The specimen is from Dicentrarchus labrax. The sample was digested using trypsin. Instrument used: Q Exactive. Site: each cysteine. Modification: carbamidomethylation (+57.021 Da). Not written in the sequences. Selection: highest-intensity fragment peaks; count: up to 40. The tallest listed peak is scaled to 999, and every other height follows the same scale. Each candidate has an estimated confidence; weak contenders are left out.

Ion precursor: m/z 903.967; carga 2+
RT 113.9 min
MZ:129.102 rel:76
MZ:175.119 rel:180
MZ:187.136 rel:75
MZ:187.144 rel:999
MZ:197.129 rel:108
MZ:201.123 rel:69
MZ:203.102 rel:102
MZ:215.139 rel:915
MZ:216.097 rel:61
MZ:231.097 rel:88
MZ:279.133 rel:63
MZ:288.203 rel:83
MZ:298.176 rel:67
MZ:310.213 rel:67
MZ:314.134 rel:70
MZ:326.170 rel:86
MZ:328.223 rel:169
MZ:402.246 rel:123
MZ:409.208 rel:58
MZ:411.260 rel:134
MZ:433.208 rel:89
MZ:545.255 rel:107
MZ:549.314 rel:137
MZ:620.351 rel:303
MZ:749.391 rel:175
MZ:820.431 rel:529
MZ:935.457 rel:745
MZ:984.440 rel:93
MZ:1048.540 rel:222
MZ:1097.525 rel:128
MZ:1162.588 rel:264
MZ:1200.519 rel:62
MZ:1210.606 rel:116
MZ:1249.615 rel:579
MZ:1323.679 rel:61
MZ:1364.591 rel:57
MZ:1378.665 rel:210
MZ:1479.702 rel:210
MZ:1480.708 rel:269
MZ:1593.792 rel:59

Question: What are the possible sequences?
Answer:
* TLLTESNIDAEAFNLR - 99%

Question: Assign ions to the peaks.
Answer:
mz,ion
175.12,y(1)
187.14,a(2)
197.13,b(2)-H2O
203.10,internal TE-CO
215.14,b(2)
231.10,internal TE
288.20,y(2)
310.21,b(3)-H2O
328.22,b(3)
402.25,y(3)
411.26,b(4)-H2O
549.31,y(4)
620.35,y(5)
749.39,y(6)
820.43,y(7)
935.46,y(8)
1048.54,y(9)
1162.59,y(10)
1249.62,y(11)
1378.67,y(12)
1479.70,y(13)
1480.71,y(13) isotope

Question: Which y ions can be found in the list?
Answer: y1, y2, y3, y4, y5, y6, y7, y8, y9, y10, y11, y12 and y13.